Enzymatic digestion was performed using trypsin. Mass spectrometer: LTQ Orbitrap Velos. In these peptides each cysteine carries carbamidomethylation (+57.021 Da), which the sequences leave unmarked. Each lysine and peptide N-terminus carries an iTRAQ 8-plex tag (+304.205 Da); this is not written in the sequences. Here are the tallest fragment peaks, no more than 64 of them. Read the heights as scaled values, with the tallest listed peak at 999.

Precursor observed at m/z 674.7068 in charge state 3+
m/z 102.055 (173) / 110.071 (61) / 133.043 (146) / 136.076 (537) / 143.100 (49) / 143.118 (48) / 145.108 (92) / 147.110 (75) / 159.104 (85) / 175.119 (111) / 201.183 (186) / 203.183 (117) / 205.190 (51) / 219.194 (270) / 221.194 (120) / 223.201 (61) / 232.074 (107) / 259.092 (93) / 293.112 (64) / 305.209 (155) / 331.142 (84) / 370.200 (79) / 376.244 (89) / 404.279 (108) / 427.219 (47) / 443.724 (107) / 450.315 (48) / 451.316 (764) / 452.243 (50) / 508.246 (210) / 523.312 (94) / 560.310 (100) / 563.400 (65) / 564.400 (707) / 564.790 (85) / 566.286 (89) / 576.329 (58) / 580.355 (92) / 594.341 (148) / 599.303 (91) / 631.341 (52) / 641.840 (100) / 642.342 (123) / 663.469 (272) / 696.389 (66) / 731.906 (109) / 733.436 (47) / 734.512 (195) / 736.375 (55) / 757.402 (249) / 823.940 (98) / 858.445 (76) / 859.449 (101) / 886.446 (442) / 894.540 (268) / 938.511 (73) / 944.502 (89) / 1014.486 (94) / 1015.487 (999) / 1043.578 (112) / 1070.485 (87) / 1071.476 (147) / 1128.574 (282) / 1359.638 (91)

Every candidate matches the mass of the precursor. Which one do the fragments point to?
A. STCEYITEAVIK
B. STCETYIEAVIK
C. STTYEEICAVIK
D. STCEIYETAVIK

C

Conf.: secure, 99%
Ion assignments:
ion	m/z
imm. E	102.055
imm. C(cam)	133.043
imm. Y	136.076
internal CA	232.074
internal EE	259.092
internal YE	293.112
internal CAV	331.142
y(1)	451.316
y(2)	564.400
b(3)-18	576.329
b(3)	594.341
y(3)	663.469
y(4)	734.512
b(4)	757.402
a(5)	858.445
b(5)	886.446
y(5)	894.540
b(6)	1015.487
b(7)	1128.574
b(9)	1359.638